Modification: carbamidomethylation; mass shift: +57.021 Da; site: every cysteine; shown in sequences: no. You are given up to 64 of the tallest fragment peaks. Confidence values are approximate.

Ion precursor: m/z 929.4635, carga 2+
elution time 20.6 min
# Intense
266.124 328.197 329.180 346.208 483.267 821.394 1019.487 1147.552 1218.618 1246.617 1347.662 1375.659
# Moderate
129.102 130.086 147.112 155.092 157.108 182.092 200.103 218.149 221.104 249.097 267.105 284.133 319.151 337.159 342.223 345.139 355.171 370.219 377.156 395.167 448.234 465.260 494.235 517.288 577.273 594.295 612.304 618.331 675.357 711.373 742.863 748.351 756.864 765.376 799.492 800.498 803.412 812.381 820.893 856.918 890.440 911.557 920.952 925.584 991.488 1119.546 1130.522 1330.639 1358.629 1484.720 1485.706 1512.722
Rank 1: RGGVFTGQSEQVEHQAK
Reliability: firm, 99%
Next best: none
Formula: C78H124N26O27
Precursor mass error: -0.3 ppm
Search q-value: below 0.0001
Protein match: Membrane protein (Ccm1 protein) (ccm, B4F0H9)
Location: 179-195
Residues whose order the peaks leave open: R1-V4
Peak assignments:
mz,ion
1375.659,b13
266.124,HQ internal
483.267,y4
329.180,y3-NH3
328.197,y3-H2O
1347.662,a13
1218.618,a12
346.208,y3
1019.487,b10
1147.552,b11
1246.617,b12
821.394,b15++ isotope
803.412,b8
1512.722,b14
395.167,EHQ internal
756.864,b14++
820.893,b15++
612.304,y5
129.102,y1-H2O
1358.629,b13-NH3
618.331,b6
1484.720,a14
920.952,precursor-NH3++
517.288,b5
147.112,y1
337.159,HQA internal
370.219,b4
377.156,EHQ-H2O internal
1119.546,a11
218.149,y2
890.440,b9
675.357,b7
991.488,a10
130.086,y1-NH3
494.235,QVEH internal
711.373,y6
200.103,QA internal
342.223,a4
1130.522,b11-NH3
748.351,b14-NH3++
812.381,b15-NH3++
345.139,QSE internal
594.295,y5-H2O

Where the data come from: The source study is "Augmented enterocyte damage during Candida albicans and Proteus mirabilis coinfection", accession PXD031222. Species listed for the study: Candida albicans and Proteus mirabilis HI4320. Conditions of this sample: strain: HI4320; medium: KBM cell culture medium; treatment: none (unconditioned medium); time: 5 h. The protease used was trypsin. Acquisition instrument: Q Exactive HF.